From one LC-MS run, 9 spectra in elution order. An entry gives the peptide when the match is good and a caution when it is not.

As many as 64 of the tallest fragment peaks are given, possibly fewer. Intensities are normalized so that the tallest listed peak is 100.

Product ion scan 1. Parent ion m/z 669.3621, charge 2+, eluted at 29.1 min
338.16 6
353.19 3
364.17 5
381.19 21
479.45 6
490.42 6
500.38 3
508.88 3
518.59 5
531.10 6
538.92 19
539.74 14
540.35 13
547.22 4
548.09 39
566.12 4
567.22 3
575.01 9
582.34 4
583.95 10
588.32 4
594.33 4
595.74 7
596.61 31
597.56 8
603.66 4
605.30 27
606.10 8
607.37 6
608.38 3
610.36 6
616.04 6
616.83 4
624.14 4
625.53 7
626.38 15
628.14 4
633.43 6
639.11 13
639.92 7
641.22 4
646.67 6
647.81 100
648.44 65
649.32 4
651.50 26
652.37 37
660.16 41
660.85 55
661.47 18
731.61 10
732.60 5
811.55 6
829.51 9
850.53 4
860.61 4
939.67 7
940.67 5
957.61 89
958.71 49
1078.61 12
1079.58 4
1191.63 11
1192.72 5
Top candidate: [+43.0058]-TVHPESREVLK, probability 80%
What each peak is: a3 353.19, b3 381.19, y8^2 479.45, y9-H2O^2 538.92, y9^2 548.09, b10^2 596.61, b5 607.37, b5 M+1 608.38, y5-H2O 626.38, parent-H2O^2 660.85, y6 731.61, y6 M+1 732.60, b7 850.53, y7 860.61, y8-H2O 939.67, y8-H2O M+1 940.67, y8 957.61, y8 M+1 958.71, b9 1078.61, b9 M+1 1079.58, b10 1191.63, b10 M+1 1192.72

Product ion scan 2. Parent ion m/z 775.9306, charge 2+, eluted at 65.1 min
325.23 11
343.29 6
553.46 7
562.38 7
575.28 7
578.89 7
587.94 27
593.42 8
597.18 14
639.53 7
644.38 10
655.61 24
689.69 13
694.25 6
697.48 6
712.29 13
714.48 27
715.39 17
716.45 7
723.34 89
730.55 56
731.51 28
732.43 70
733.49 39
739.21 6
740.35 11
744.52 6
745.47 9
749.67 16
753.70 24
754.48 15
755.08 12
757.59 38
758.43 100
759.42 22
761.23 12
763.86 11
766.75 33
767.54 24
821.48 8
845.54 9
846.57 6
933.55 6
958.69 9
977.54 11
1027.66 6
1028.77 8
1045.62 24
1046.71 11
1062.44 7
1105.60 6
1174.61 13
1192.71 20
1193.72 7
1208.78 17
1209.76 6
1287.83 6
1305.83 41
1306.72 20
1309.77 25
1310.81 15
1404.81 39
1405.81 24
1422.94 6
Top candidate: [+57.0215]-ALTYSLDRQSIVK, probability 65%
What each peak is: b3-H2O 325.23, b3 343.29, b9^2 553.46, b5-H2O 575.28, b5 593.42, y11^2 655.61, y12^2 712.29, y6 730.55, y6 M+1 731.51, parent-H2O^2 766.75, b7 821.48, y7 845.54, y7 M+1 846.57, y8 958.69, b8 977.54, y9-H2O 1027.66, y9-NH3 1028.77, y9 1045.62, y9 M+1 1046.71, b9 1105.60, b10-H2O 1174.61, b10 1192.71, b10 M+1 1193.72, y10 1208.78, y10 M+1 1209.76, b11-H2O 1287.83, b11 1305.83, b11 M+1 1306.72, y11 1309.77, y11 M+1 1310.81, b12 1404.81, y12 1422.94

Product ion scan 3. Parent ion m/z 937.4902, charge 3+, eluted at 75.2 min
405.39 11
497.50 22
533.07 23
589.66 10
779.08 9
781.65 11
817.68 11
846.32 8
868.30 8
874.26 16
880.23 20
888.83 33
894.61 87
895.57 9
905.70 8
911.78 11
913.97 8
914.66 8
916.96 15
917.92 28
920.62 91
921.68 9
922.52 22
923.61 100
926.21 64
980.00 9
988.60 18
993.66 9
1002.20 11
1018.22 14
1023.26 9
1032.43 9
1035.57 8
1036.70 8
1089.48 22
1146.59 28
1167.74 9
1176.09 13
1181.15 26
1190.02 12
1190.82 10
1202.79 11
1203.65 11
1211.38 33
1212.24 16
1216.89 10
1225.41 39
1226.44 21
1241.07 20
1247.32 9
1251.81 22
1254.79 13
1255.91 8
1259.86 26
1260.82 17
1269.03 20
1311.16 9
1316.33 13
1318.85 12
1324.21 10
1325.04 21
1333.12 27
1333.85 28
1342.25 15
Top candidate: [+43.0058]-MRINHNIAALNTLNRLSSNNSASQK, probability 45%
What each peak is: b6^2 405.39, b8^2 497.50, b9^2 533.07, y15^2 817.68, y16^2 874.26, b15^2 or b24^3 888.83, y9 or b7 922.52, b17^2 988.60, b18^2 1032.43, y10 1035.57, b22^2 1225.41, b23^2 1269.03, y24^2 1318.85

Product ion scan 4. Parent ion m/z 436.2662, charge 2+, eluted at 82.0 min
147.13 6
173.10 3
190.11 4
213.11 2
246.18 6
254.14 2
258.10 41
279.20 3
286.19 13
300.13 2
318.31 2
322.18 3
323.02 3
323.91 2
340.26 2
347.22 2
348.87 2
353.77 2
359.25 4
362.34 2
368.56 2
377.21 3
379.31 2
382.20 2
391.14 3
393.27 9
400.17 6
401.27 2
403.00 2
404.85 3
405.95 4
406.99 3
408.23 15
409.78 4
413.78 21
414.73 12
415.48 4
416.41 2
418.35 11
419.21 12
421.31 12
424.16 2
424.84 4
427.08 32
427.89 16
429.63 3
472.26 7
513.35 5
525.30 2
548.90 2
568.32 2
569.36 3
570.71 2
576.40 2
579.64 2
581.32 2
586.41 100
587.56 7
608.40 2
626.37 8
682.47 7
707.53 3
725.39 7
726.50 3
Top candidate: [+57.0215]-DINLIVK, probability 85%
PTMs: carbamidomethylation on the N-terminus
Backbone bonds with an ion: 6 of 6
What each peak is: y1 147.13, b1 173.10, y2 246.18, a2 258.10, b2 286.19, y3 359.25, b3-H2O 382.20, b3 400.17, b3 M+1 401.27, parent-H2O^2 427.08, y4 472.26, b4 513.35, y5-NH3 569.36, y5 586.41, y5 M+1 587.56, b5-H2O 608.40, b5 626.37, y6-NH3 682.47, b6 725.39, b6 M+1 726.50

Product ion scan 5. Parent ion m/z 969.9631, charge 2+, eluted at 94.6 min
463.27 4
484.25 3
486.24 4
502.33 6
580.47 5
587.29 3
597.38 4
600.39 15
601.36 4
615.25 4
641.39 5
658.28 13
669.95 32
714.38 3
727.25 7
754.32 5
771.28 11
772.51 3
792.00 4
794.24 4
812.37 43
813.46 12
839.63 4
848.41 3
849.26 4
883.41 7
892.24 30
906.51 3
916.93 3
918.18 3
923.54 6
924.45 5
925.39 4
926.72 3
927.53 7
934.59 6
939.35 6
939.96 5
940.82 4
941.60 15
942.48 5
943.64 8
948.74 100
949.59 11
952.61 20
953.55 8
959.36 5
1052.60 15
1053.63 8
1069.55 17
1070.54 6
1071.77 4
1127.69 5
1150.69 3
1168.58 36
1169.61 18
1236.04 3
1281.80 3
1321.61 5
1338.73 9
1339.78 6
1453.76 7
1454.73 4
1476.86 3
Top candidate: [+43.0058]-ISLEDGIVQEPDHGC[+57.0215]VK, probability 90%
PTMs: carbamylation on the N-terminus and carbamidomethylation on C15
Backbone bonds with an ion: 11 of 16
What each peak is: y4 463.27, b4 486.24, y5 600.39, b5 601.36, b6 658.28, y12^2 669.95, b7 771.28, y14^2 792.00, y7 812.37, y7 M+1 813.46, y16^2 892.24, y8-H2O 923.54, y8 941.60, y8 M+1 942.48, y9-NH3 1052.60, y9-NH3 M+1 1053.63, y9 1069.55, y9 M+1 1070.54, b10 1127.69, y10-H2O 1150.69, y10 1168.58, y10 M+1 1169.61, y11 1281.80, y12 1338.73, y13 1453.76, y13 M+1 1454.73, b13 1476.86

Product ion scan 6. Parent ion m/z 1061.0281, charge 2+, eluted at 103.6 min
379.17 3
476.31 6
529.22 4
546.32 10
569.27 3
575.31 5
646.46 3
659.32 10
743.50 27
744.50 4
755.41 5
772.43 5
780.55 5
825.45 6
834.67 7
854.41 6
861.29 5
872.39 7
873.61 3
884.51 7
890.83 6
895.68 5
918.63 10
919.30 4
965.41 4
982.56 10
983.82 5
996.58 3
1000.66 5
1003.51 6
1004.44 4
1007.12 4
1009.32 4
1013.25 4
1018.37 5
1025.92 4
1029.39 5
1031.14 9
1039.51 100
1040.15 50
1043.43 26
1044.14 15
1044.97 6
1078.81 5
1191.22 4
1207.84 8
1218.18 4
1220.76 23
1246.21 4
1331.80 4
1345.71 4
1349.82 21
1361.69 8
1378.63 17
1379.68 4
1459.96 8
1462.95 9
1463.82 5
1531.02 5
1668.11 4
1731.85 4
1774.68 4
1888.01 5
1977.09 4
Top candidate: [+43.0058]-NQMELLEYGKEPAVEISK, probability 85%
PTMs: carbamylation on the N-terminus
Backbone bonds with an ion: 12 of 17
What each peak is: y4 476.31, b4-NH3 529.22, b4 546.32, y5 575.31, y6 646.46, b5 659.32, y7 743.50, b6-NH3 755.41, b6 772.43, y8-H2O 854.41, y8 872.39, b7-NH3 884.51, y16^2 918.63, y17^2 or y9-H2O 982.56, y9 1000.66, y10-H2O 1039.51, y11 1220.76, y12-H2O 1331.80, y12 1349.82, b11-NH3 1361.69, b11 1378.63, b11 M+1 1379.68, y13 1462.95, y13 M+1 1463.82, b16 1888.01

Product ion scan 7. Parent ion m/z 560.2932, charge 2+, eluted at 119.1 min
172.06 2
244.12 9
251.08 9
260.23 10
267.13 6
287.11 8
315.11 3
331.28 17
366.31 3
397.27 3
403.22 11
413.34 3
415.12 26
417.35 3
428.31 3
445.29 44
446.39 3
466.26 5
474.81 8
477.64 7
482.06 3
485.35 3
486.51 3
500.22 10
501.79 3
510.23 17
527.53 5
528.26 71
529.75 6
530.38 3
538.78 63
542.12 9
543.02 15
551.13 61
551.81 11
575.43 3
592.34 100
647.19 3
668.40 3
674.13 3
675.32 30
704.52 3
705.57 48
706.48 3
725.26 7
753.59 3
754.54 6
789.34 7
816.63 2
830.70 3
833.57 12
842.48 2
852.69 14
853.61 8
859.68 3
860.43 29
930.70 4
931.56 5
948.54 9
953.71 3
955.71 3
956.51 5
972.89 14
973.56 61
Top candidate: [+43.0058]-GADQIFNALK, probability 90%
PTMs: carbamylation on the N-terminus
Backbone bonds with an ion: 8 of 9
What each peak is: b2 172.06, y2 260.23, b3 287.11, y3 331.28, b4-H2O 397.27, b4 415.12, y7^2 417.35, y4-NH3 428.31, y4 445.29, y4 M+1 446.39, y8^2 474.81, b5-H2O 510.23, b5 528.26, parent-H2O^2 551.13, y5-NH3 575.43, y5 592.34, b6 675.32, y6 705.57, y6 M+1 706.48, b7 789.34, y7 833.57, b8-H2O 842.48, b8 860.43, y8-NH3 931.56, y8 948.54, b9-NH3 956.51, b9 973.56

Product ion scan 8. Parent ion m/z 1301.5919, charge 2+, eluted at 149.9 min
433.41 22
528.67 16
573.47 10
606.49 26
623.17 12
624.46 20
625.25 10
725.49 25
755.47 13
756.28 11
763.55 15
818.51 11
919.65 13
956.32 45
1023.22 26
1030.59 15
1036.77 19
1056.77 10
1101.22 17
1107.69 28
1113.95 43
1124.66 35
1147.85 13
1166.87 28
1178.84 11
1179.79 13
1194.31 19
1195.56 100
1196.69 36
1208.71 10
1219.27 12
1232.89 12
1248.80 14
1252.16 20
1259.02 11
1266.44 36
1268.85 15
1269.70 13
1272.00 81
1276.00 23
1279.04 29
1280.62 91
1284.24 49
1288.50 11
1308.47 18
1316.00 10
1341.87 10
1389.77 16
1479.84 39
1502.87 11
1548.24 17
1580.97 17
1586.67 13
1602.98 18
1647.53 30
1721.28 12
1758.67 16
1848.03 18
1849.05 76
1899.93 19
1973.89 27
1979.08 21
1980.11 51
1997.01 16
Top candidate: [+43.0058]-GVNFYMPEDVLVADDFSNDANVK, probability 25%
What each peak is: a4 433.41, b5-H2O 606.49, b5 624.46, b6 755.47, y10-NH3 1107.69, y10 1124.66, b10 or y11 1195.56, b12-H2O or y13-H2O 1389.77, y17 1848.03, y18 1979.08

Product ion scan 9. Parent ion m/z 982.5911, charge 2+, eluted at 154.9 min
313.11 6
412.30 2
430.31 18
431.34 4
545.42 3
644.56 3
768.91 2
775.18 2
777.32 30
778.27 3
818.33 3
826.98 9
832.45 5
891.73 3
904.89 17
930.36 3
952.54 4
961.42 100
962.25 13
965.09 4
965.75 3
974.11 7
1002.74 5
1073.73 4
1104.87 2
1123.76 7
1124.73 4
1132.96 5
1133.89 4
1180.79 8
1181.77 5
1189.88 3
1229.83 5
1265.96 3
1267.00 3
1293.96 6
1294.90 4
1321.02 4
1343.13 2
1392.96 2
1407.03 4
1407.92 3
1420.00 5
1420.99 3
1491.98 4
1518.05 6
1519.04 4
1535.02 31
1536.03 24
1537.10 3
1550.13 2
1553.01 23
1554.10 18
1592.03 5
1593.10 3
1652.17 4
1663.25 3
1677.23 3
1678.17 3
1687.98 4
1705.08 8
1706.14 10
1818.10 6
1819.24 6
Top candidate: [+43.0058]-LGVVPILRAGLGMVDGILK, probability 85%
PTMs: carbamylation on the N-terminus
Backbone bonds with an ion: 13 of 18
What each peak is: b3 313.11, y4 430.31, y4 M+1 431.34, y5 545.42, y6 644.56, y15^2 777.32, y16^2 826.98, y8 832.45, b8 891.73, y18^2 904.89, y11 1073.73, a11 1104.87, b11 1132.96, b11 M+1 1133.89, b12 1189.88, y12 1229.83, b13 1321.02, b14 1420.00, b14 M+1 1420.99, b15-NH3 1518.05, b15-NH3 M+1 1519.04, b15 1535.02, b15 M+1 1536.03, y15 1553.01, y15 M+1 1554.10, b16 1592.03, b16 M+1 1593.10, y16 1652.17, b17-NH3 1687.98, b17 1705.08, b17 M+1 1706.14, b18 1818.10, b18 M+1 1819.24

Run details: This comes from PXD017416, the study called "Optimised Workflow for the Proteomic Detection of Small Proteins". The sample was obtained from Bacillus subtilis subsp. subtilis str. 168. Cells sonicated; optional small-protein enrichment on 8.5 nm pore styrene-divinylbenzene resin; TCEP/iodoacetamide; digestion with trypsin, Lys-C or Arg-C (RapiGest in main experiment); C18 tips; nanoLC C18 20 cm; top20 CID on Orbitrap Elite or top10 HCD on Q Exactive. Conditions of this sample: strain: 168 trp+; material: cells; extract: Lys-C digest; method: LTQ Orbitrap Elite, CID. Enzyme: trypsin. Fragmentation mode: CID. The fragment scans are low resolution (about ±0.5 m/z).